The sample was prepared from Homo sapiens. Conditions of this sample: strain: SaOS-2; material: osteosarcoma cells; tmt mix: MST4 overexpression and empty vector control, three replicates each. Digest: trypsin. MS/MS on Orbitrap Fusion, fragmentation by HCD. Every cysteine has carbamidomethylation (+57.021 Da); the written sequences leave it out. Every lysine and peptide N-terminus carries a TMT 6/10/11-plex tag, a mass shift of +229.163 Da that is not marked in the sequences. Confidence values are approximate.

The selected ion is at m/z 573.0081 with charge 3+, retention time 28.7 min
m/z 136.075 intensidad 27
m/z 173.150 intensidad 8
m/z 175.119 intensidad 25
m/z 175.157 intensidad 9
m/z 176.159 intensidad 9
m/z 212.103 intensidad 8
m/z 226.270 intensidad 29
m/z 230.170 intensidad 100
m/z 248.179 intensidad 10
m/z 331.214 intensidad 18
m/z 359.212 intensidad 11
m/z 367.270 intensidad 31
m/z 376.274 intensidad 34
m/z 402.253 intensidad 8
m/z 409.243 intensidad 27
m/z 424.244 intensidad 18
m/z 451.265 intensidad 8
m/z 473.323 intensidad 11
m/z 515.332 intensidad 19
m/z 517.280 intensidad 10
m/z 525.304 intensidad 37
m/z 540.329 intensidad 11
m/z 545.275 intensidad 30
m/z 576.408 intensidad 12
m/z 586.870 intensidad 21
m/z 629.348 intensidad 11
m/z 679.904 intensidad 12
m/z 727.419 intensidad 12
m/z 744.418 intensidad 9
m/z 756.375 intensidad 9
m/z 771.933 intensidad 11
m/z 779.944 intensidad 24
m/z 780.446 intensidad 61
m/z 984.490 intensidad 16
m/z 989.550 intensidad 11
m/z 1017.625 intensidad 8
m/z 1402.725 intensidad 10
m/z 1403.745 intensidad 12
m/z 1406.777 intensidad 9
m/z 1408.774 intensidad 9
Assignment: EGEPNLDKK
Match confidence: confident, 98%
Not ruled out: none found
Modifications: only the fixed ones
Chemical formula: C67[13C]12H132N15[15N]3O23
Precursor error: -0.1 ppm
Share of listed intensity explained: 39%
Bonds covered: 5 of 8
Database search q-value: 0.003
Stretches of unproven order: G2-E3, P4-N5, L6-D7
Fragment assignments:
y1 +K 376.274
y2^2 +K 367.270
y6^2 586.870
y8^2 +GE 679.904
b1 +E 359.212
b3 +GE 545.275
b5 +PN 756.375
b7 +LD 984.490
a1 331.214
a3 517.280
whole tag 230.170